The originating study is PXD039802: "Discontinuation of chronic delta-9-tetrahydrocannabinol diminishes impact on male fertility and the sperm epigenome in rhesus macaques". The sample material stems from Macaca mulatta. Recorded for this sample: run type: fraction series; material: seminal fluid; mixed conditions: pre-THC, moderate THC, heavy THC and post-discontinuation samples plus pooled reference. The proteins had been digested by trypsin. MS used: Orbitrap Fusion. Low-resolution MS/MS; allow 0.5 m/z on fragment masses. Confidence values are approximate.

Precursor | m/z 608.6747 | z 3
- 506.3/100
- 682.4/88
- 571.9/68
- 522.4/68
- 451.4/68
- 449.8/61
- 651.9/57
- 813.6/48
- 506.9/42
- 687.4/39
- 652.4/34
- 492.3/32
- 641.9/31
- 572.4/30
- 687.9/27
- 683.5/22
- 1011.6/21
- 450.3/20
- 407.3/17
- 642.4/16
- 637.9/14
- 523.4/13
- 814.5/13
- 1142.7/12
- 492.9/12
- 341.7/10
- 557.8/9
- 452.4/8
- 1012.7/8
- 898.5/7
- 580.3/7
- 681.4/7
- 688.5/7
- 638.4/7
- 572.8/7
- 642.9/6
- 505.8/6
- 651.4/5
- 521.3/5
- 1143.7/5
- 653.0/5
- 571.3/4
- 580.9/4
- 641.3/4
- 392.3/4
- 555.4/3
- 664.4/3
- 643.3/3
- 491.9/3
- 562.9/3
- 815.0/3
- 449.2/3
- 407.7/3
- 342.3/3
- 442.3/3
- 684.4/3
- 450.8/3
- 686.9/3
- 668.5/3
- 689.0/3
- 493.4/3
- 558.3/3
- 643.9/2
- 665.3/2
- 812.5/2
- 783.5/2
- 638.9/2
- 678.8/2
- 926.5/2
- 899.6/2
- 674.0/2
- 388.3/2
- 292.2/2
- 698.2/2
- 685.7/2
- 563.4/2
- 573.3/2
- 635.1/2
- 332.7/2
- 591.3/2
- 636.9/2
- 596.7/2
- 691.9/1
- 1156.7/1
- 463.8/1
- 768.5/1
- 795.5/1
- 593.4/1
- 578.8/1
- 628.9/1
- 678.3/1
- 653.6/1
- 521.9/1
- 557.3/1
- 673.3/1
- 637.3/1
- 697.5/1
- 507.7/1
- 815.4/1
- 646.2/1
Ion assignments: y1 (451.4), y2 (522.4), y3 (682.4), y3²⁺ (341.7), y4 (813.6), y4²⁺ (407.3), y5 (926.5), y6²⁺ (521.3), y7 (1156.7), b1 (442.3), b2 (555.4), b3 (668.5), b4 (783.5), b4²⁺ (392.3), b5 (898.5), b5²⁺ (449.8), b6 (1011.6), b6²⁺ (506.3), b7 (1142.7), b7²⁺ (571.9), b8²⁺ (651.9), b9²⁺ (687.4), y3-H2O (664.4), y1 13C (452.4), y2 13C (523.4), y3 13C (683.5), y4 13C (814.5), b5 13C (899.6), b6 13C (1012.7), b7 13C (1143.7)
Assignment: [TMTpro]-HILDDIMC[Carbamidomethyl]AK[TMTpro]
Reliability: secure, 99%
Elemental formula: C67[13C]14H136N16[15N]4O22S2 | Monoisotopic mass: 1822.9931 Da | Mass error: +5.0 ppm | Backbone bonds with an ion: 9 of 9 | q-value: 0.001 | Species: Macaca mulatta | Stretches of unproven order: none